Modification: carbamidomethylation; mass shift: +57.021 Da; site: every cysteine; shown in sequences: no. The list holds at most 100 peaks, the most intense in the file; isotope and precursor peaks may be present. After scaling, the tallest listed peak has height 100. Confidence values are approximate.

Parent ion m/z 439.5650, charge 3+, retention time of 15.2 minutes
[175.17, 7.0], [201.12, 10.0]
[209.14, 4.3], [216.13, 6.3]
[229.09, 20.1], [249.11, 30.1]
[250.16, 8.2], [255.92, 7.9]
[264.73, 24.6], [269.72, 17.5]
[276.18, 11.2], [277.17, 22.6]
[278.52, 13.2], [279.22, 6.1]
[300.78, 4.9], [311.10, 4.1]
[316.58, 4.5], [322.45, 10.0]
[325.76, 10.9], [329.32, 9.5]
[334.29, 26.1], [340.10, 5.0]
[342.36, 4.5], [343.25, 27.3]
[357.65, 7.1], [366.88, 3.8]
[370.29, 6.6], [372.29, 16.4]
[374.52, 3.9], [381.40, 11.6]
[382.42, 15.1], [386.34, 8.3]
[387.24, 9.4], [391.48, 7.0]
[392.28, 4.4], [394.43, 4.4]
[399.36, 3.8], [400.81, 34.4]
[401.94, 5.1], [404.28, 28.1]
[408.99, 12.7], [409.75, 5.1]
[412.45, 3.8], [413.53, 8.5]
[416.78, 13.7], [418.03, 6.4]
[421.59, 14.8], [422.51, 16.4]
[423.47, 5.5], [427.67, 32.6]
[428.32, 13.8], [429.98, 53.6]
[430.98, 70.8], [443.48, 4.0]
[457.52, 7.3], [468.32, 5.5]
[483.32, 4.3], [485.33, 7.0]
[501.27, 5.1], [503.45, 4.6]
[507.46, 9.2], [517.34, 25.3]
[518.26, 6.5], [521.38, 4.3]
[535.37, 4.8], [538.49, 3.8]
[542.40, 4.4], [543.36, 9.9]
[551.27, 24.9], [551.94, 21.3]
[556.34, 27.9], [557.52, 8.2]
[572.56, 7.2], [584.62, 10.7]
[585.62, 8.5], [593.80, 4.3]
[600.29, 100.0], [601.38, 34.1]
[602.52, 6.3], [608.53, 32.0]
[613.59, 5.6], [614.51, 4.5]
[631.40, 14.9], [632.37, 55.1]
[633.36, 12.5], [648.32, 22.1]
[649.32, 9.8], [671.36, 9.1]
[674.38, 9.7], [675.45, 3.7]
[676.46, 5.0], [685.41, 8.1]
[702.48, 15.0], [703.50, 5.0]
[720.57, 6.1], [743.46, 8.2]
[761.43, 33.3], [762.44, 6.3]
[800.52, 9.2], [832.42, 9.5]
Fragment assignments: y2 +EK 276.18 | y3 +Q 404.28 | y4 +I 517.34 | y5 +D 632.37 | y6 +E 761.43 | y6^2+ 381.40 | y7 +A 832.42 | y7^2+ 416.78 | y9^2+ +RL 551.27 | y10^2+ +N 608.53 | b2 +TN 216.13 | b3 +R 372.29 | b4 +L 485.33 | b5 +A 556.34 | b6 +E 685.41 | b6^2+ 343.25 | b7 +D 800.52 | b7^2+ 400.81 | b9^2+ +IQ 521.38 | y3-17 387.24 | b4-17 468.32 | y4 13C 518.26 | b5 13C 557.52 | y5 13C 633.36 | y6 13C 762.44
Candidate sequences:
1) TNRLAEDIQEK (very strong, 99%)
Formula: C54H93N17O21
Explained intensity: 32%
Protein: UPF0478 protein YtxG (ytxG, P40779)
Position in protein: 62-72
Precursor neutral mass: 1315.673 Da
Stretches of unproven order: E10-K11

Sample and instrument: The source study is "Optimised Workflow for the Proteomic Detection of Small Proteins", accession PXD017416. The sample comes from Bacillus subtilis subsp. subtilis str. 168. Sample conditions: strain: 168 trp+; material: cells (intracellular proteins); extract: Lys-C digest; method: LTQ Orbitrap Elite, CID. Fragmentation = CID. Fragment m/z values are accurate only to about 0.5.